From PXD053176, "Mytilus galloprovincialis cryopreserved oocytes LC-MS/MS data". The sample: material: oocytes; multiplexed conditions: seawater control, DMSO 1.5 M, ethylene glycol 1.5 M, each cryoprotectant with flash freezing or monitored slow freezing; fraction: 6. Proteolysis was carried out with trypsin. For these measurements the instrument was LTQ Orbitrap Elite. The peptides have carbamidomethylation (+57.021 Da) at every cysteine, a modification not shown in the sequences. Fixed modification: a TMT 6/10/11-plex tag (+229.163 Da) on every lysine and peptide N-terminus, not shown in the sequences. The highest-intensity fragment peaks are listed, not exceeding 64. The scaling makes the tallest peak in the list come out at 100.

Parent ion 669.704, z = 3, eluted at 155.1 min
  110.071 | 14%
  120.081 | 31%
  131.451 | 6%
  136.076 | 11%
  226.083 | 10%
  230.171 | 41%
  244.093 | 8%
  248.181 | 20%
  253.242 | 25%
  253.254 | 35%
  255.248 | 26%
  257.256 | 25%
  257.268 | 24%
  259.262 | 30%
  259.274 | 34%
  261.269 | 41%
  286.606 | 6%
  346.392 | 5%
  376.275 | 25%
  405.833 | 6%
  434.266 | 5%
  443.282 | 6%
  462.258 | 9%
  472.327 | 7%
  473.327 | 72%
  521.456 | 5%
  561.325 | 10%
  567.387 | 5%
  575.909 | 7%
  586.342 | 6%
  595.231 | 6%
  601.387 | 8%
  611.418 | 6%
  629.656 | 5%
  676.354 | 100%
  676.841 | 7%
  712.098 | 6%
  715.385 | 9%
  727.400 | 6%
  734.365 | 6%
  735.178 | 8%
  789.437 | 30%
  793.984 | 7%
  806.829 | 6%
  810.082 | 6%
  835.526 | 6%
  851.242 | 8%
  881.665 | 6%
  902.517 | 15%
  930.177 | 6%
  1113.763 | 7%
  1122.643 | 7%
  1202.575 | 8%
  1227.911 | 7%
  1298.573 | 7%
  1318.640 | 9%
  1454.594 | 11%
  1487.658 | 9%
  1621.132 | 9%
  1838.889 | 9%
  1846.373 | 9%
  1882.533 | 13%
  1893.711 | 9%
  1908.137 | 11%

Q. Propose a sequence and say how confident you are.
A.
1. TMVDILNENFQPK [near certain]

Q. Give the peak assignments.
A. 120.081 (imm F), 230.171 (tag ion), 376.275 (y1), 434.266 (a2), 462.258 (b2), 473.327 (y2), 561.325 (b3), 601.387 (y3), 676.354 (b4), 715.385 (y10-NH3²⁺), 789.437 (b5), 902.517 (b6)

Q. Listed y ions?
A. y1, y2 and y3.

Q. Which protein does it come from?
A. DUF229 domain containing protein (MGAL_10B013586, A0A8B6CPQ7), residues 469 to 481; it is shared, with other genes numbering 1.